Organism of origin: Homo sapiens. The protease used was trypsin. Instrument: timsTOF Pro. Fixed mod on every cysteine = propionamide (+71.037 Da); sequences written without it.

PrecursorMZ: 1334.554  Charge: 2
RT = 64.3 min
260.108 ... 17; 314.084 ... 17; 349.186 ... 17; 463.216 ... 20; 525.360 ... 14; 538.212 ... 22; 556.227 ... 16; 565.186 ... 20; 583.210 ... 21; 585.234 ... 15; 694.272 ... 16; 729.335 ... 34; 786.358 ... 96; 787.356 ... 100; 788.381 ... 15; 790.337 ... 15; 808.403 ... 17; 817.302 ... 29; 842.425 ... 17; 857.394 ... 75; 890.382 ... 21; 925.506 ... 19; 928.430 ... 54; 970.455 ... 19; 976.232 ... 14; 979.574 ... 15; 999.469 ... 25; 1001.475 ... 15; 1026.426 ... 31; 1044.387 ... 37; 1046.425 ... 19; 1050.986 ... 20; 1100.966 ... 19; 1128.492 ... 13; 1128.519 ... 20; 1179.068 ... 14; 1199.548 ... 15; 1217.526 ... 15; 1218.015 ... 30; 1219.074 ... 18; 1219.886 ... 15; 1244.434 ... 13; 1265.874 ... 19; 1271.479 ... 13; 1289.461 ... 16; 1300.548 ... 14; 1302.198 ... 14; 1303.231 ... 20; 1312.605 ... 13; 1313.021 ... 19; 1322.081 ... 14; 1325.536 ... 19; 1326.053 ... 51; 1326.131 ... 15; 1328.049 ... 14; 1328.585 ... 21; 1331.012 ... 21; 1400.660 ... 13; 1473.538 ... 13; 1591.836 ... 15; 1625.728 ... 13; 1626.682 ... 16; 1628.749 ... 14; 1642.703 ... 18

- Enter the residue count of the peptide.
  24 residues.

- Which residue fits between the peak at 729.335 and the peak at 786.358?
  That is a gap of 57.023, so it matches glycine (G) (residue mass 57.021).

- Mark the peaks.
  b4-18 (538.21) | b4 (556.23) | y6 (729.34) | y7 (786.36) | b6 (817.30) | y8 (857.39) | y9 (928.43) | y10 (999.47) | y11 (1128.52) | y12 (1199.55) | parent-17^2 (1326.05) | y13 (1328.59) | y16 (1625.73)

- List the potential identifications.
  FSFCCSPEPEAEAEAAAGPGPCER, 99%